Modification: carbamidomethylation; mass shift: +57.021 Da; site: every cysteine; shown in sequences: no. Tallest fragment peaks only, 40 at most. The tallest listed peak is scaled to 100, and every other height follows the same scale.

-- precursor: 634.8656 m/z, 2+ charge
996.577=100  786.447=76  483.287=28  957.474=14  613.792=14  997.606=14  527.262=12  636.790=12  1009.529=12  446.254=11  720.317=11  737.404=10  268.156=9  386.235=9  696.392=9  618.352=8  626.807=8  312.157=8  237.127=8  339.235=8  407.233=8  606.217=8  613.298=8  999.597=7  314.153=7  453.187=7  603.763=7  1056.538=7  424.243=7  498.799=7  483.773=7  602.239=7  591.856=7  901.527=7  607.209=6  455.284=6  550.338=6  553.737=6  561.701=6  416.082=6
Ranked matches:
1. SGKPIPACVVLK 55%
Observed mass: 1267.717 Da
Ion assignments: {"int. KPI": 339.235, "b5": 483.287, "y9++": 498.799, "int. PACVV": 527.262, "y5": 618.352, "y7": 786.447, "y9": 996.577, "b10": 1009.529}

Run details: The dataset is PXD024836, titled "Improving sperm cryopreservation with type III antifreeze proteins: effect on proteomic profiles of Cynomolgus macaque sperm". Sample conditions: organism: Macaca fascicularis; material: sperm. Enzyme: trypsin. Mass spectrometer: timsTOF Pro.